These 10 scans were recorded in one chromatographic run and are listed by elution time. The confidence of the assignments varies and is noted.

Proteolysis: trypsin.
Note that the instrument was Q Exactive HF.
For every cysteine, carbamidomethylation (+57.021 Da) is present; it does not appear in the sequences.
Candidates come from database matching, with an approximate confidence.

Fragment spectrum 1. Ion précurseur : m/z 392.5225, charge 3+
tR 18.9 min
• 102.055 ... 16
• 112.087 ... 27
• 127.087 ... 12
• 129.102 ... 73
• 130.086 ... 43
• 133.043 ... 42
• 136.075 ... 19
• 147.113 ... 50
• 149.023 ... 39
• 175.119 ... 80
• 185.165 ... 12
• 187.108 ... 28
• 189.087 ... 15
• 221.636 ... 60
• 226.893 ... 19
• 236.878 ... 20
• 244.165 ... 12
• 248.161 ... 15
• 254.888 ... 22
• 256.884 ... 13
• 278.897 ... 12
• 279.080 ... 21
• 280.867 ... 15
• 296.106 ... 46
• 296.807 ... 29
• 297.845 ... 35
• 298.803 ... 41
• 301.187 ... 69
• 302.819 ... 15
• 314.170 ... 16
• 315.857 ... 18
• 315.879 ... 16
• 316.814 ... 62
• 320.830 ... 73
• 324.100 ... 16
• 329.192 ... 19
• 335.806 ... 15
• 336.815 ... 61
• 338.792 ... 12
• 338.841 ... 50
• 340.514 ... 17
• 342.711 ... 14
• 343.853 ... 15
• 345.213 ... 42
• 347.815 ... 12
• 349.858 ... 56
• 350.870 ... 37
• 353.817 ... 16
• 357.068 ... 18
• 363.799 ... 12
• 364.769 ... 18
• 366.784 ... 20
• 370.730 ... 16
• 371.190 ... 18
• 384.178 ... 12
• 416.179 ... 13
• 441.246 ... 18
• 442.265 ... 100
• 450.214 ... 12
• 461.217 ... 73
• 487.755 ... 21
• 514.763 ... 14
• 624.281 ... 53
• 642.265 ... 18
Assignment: M[Oxidation]MRP[Oxidation]GEPPTK
Match confidence: very weak
Could also be: M[Oxidation]M[Oxidation]RPGEPPTK [very weak]; MM[Oxidation]RP[Oxidation]GEPPTK [very weak]
Positional isomers that this scan does not fully resolve.
What each peak is (top candidate): 102.055 [immonium E], 112.087 [immonium R-NH3], 129.102 [y1-H2O], 130.086 [y1-NH3], 147.113 [y1], 221.636 [y4++], 248.161 [y2], 279.080 [b2], 345.213 [y3], 371.190 [y7++], 416.179 [b7++], 442.265 [y4], 514.763 [y9++]

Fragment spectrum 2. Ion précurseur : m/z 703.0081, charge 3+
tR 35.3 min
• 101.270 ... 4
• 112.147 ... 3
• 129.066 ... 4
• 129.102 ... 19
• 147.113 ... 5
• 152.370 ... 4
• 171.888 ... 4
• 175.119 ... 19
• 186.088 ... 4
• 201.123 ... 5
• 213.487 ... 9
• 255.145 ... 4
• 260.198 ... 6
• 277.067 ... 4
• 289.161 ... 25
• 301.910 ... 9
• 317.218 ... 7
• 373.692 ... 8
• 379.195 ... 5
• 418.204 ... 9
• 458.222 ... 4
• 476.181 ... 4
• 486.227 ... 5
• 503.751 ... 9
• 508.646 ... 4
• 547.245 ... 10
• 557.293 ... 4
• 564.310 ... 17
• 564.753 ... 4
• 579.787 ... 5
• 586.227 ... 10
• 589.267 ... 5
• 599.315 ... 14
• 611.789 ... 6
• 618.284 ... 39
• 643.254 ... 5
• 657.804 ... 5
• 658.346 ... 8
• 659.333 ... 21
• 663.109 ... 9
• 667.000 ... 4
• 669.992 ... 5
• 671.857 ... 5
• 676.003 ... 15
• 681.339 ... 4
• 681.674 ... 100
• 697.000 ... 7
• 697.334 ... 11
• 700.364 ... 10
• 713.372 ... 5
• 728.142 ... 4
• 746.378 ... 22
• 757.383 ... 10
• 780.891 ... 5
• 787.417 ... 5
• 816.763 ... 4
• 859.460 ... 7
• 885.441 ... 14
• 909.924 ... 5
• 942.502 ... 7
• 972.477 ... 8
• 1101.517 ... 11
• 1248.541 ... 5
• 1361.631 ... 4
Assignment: RE[Methyl]EAVTGQSEM[Oxidation]LKAEENR
Match confidence: very weak
Could also be: REE[Methyl]AVTGQSEM[Oxidation]LKAEENR [very weak]; R[Methyl]EEAVTGQSEM[Oxidation]LKAEENR [very weak]
Positional isomers that this scan does not fully resolve.
What each peak is (top candidate): 175.119 [y1], 186.088 [int GQ], 201.123 [int VT], 289.161 [y2], 373.692 [y6++], 379.195 [b7++], 418.204 [y3], 458.222 [int KAEE], 503.751 [y8++], 547.245 [y4], 579.787 [y10-CH4SO++], 599.315 [b5], 611.789 [y10++], 618.284 [y5], 681.674 [p-CH4SO+++], 697.000 [p-H2O+++], 697.334 [p-NH3+++], 700.364 [b6], 746.378 [y6], 757.383 [b7], 780.891 [b14++], 859.460 [y7], 885.441 [b8], 909.924 [b16++], 942.502 [y8-CH4SO], 972.477 [b9], 1101.517 [b10], 1248.541 [b11], 1361.631 [b12]

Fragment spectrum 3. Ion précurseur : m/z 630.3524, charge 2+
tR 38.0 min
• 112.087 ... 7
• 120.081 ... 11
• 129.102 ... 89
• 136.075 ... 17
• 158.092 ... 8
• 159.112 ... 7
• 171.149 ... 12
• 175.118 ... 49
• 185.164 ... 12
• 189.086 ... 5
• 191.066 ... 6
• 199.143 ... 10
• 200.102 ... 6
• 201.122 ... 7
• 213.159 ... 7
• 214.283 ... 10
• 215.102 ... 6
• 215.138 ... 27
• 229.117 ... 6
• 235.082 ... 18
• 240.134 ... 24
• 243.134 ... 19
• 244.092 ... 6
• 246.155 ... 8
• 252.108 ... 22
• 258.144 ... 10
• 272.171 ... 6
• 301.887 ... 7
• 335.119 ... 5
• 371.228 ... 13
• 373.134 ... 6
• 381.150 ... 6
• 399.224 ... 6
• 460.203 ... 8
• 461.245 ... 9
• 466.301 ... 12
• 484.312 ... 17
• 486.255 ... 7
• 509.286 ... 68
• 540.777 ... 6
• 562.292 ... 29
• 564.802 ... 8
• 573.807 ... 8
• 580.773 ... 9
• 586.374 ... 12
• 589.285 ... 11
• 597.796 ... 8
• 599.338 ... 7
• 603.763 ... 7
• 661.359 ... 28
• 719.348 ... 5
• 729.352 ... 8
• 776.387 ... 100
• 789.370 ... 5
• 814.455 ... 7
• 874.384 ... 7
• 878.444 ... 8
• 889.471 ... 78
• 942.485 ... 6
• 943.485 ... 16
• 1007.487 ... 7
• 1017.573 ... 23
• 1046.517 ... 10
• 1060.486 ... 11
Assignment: no confident match

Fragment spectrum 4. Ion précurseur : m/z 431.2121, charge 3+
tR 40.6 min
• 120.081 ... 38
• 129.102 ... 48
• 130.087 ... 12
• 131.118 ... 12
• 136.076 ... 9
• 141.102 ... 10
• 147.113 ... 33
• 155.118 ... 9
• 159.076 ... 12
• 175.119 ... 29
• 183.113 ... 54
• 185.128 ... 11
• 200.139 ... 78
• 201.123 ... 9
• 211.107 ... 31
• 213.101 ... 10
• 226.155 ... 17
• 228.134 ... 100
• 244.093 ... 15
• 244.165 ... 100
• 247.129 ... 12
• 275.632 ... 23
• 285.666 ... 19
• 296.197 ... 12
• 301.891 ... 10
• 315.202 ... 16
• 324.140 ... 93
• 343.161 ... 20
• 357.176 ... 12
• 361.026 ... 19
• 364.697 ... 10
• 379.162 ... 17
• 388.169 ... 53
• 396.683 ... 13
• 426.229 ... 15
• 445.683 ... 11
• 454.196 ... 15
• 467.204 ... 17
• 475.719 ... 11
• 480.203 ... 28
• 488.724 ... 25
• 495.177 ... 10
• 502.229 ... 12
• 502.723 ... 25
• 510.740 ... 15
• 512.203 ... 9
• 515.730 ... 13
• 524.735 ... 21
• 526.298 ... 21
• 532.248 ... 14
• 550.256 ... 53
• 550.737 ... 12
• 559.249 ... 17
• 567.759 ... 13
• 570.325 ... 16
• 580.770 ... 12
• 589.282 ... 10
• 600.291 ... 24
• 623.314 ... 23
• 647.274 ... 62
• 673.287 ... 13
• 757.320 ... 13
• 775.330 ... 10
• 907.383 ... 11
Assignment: LNIDQNPGTAPK with an aluminium ion in place of three protons (+23.958 Da) (unlocalised)
Match confidence: strong
What each peak is: 129.102 [y1-H2O], 130.087 [y1-NH3], 147.113 [y1], 200.139 [a2], 211.107 [b2-NH3], 226.155 [y2-H2O], 228.134 [b2], 244.165 [y2], 285.666 [y6++], 315.202 [y3], 467.204 [y9-H2O++], 480.203 [b4], 495.177 [int NID[Cation:Al]Q], 570.325 [y6], 580.770 [y11-H2O++]

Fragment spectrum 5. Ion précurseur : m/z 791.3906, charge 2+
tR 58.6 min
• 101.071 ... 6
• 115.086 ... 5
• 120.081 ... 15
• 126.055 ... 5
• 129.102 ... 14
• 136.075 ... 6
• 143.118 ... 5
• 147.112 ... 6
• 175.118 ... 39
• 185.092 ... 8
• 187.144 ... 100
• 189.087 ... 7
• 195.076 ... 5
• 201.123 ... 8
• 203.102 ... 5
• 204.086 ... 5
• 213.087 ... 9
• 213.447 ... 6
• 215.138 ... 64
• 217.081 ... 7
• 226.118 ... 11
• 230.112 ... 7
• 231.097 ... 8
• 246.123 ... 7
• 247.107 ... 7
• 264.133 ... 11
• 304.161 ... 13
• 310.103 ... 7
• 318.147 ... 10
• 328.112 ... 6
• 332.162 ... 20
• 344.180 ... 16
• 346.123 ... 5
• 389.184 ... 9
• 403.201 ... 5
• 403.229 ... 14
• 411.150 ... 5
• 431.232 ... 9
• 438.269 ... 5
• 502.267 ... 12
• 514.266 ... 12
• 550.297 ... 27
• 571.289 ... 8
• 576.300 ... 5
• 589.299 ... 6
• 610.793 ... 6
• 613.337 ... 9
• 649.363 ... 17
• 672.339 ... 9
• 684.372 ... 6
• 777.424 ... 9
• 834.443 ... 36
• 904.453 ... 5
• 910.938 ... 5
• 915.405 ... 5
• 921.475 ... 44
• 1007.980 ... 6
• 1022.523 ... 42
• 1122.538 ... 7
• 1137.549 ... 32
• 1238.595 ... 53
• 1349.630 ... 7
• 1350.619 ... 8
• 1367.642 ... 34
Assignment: no peptide assigned

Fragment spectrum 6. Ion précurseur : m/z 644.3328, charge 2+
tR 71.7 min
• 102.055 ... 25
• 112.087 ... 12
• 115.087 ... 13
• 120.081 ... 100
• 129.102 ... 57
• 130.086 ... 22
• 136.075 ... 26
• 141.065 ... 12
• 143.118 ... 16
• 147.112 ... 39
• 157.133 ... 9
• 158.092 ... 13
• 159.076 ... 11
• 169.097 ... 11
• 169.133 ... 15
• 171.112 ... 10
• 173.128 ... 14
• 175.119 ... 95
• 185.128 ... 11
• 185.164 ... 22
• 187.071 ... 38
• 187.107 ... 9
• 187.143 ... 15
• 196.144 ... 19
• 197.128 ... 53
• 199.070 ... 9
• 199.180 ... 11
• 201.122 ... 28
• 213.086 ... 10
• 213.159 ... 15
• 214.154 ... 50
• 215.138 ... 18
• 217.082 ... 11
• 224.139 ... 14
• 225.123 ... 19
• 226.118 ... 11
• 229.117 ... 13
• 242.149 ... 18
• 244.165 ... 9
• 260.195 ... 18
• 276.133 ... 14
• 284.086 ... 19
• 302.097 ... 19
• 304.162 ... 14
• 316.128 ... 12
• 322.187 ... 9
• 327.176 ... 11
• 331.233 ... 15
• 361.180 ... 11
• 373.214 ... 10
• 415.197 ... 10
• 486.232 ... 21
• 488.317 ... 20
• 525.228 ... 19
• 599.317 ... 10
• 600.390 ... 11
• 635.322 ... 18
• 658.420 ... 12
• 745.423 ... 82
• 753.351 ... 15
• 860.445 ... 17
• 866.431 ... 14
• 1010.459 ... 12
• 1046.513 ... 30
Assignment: QLGEDPW[Dioxidation]VAIK
Match confidence: strong
Theoretical neutral mass: 1286.6507 Da
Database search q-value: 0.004
What each peak is: 102.055 [immonium E], 129.102 [y1-H2O], 130.086 [y1-NH3], 147.112 [y1], 214.154 [a2], 224.139 [b2-H2O], 225.123 [b2-NH3], 242.149 [b2], 260.195 [y2], 284.086 [int GED-H2O], 302.097 [int GED], 331.233 [y3], 373.214 [y6++], 415.197 [int PW[Dioxidation]V], 486.232 [int PW[Dioxidation]VA], 525.228 [b5-H2O], 599.317 [int PW[Dioxidation]VAI], 635.322 [p-H2O++], 745.423 [y6], 860.445 [y7], 1010.459 [b9-H2O], 1046.513 [y9]

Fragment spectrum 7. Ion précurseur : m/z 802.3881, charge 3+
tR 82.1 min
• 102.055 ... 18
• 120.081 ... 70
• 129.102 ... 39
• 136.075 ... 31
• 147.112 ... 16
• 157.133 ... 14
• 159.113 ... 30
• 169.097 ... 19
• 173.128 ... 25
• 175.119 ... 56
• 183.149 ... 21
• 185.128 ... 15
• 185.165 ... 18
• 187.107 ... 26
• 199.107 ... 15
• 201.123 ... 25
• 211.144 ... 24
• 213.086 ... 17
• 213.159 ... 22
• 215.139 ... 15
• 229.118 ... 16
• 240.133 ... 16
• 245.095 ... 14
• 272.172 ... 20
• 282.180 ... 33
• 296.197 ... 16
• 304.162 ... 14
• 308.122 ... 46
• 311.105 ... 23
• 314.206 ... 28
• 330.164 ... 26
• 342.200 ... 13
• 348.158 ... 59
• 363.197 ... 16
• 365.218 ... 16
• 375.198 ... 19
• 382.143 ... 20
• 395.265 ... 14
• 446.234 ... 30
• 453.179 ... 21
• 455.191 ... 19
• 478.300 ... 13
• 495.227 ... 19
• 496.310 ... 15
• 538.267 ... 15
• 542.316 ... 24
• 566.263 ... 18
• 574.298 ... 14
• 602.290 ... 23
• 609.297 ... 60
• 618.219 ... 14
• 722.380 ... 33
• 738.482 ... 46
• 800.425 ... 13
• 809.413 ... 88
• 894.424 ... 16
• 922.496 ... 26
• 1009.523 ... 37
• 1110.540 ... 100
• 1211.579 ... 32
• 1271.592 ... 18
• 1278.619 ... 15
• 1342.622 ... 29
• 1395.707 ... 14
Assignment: QKQYAPM[Oxidation]SIADM[Dioxidation]ALSLYAAER
Match confidence: strong
Theoretical neutral mass: 2404.1403 Da
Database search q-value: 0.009
What each peak is: 102.055 [immonium E], 120.081 [b2-H2O++], 136.075 [immonium Y], 175.119 [y1], 240.133 [b2-NH3], 296.197 [int LSL-H2O], 304.162 [y2], 314.206 [int LSL], 348.158 [int M[Oxidation]SI], 375.198 [y3], 446.234 [y4], 602.290 [b5-NH3], 609.297 [y5], 722.380 [y6], 809.413 [y7], 922.496 [y8], 1271.592 [y11], 1342.622 [y12]

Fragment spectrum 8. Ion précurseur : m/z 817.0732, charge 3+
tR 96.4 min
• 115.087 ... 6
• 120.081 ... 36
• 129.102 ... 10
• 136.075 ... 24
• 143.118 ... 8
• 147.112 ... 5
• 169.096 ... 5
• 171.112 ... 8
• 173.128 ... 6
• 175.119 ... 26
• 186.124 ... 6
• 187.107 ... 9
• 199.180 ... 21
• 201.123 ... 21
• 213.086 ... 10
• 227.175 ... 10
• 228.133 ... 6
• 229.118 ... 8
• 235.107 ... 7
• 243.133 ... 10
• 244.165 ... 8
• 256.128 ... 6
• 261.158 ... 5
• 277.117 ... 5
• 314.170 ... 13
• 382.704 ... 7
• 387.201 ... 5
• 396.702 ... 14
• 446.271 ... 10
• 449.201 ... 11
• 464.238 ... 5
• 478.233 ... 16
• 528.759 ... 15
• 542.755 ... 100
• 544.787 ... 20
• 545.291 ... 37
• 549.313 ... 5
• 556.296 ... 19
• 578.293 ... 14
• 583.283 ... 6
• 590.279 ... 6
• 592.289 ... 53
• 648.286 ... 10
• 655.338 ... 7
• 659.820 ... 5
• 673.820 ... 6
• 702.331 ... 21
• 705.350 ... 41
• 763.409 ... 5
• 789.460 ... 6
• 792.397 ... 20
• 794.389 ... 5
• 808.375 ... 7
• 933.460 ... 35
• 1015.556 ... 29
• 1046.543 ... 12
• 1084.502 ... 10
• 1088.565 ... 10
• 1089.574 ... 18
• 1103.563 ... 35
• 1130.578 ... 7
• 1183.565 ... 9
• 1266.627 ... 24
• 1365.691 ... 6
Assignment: [Formyl]-LLREDHYEVYGLDIGSDAISR
Match confidence: weak
What each peak is: 136.075 [immonium Y], 143.118 [int GL-CO], 171.112 [int GL], 173.128 [int IS-CO], 175.119 [y1], 201.123 [int IS], 227.175 [a2], 229.118 [int EV], 396.702 [b6++], 446.271 [y4], 449.201 [int EVYG], 478.233 [b7++], 542.755 [b8++], 583.283 [b9-H2O++], 592.289 [b9++], 655.338 [b5], 673.820 [b10++], 702.331 [b11++], 705.350 [y7], 792.397 [b6], 933.460 [y9], 1046.543 [y10], 1084.502 [b8], 1103.563 [y11], 1183.565 [b9], 1266.627 [y12], 1365.691 [y13]

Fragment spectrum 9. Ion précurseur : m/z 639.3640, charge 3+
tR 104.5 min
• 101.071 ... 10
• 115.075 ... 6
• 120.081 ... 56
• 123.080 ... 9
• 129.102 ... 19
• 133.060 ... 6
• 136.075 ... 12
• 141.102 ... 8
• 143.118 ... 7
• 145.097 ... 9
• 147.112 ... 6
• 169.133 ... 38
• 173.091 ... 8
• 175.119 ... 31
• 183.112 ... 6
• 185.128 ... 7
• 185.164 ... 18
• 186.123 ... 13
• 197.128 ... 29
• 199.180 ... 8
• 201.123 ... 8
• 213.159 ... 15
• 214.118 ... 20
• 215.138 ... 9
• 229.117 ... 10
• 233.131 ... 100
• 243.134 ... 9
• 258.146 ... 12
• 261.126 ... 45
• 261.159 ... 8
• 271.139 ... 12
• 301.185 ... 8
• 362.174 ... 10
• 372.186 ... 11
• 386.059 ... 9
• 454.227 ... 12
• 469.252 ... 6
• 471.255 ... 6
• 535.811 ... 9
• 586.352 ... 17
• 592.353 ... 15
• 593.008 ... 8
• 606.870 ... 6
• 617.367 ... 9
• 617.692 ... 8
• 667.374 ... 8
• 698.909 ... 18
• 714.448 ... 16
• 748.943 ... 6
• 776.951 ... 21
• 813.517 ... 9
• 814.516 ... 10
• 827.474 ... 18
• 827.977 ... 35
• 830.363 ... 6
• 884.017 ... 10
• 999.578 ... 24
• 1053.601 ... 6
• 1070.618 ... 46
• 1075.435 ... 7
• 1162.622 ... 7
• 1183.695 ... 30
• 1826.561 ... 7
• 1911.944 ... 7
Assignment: M[Oxidation]LTGVNVLADAVKATLGPK picked at isotope +2
Match confidence: very strong
Theoretical neutral mass: 1913.0656 Da
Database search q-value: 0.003
What each peak is: 129.102 [y1-H2O], 145.097 [int AT-CO], 147.112 [y1], 173.091 [int AT], 185.128 [int LA], 185.164 [int VL-CO], 186.123 [int VN-CO], 197.128 [b2-CH4SO], 213.159 [int VL], 214.118 [int VN], 215.138 [int LT], 233.131 [a2], 261.126 [b2], 271.139 [int GVN], 301.185 [y3], 362.174 [b3], 372.186 [int TGVN], 535.811 [y11++], 586.352 [y6], 592.353 [y12++], 667.374 [b7-CH4SO], 698.909 [y14++], 714.448 [y7], 776.951 [y16++], 813.517 [y8], 814.516 [y8 iso1], 827.474 [y17++], 827.977 [y17++ iso1], 884.017 [y18++], 999.578 [y10], 1070.618 [y11], 1183.695 [y12]

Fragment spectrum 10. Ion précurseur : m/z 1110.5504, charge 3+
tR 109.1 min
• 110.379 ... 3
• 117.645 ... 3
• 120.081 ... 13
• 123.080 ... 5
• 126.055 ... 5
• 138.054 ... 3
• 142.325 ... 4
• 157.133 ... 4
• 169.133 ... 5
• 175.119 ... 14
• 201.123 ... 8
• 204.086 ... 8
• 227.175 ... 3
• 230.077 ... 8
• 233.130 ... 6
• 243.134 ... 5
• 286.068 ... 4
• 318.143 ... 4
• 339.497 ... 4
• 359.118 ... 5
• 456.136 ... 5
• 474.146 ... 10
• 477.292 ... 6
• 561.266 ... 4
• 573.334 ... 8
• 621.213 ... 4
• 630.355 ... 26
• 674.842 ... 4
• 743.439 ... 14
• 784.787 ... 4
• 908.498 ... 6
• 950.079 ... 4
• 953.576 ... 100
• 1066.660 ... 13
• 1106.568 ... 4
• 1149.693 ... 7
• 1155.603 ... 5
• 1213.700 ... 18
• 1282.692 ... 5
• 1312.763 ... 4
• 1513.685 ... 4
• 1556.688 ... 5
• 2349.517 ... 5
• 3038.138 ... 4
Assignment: SDEDFGQTLGYWGVGSGPYVM[Oxidation]IPLLGPSTLR picked at isotope +1
Match confidence: strong
Theoretical neutral mass: 3327.6122 Da
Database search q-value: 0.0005
What each peak is: 120.081 [immonium F], 175.119 [y1], 227.175 [int LL], 318.143 [int GPY], 477.292 [y9++], 573.334 [y5], 630.355 [y6], 743.439 [y7], 953.576 [y9], 1066.660 [y10], 1149.693 [y11-CH4SO], 1213.700 [y11], 1312.763 [y12]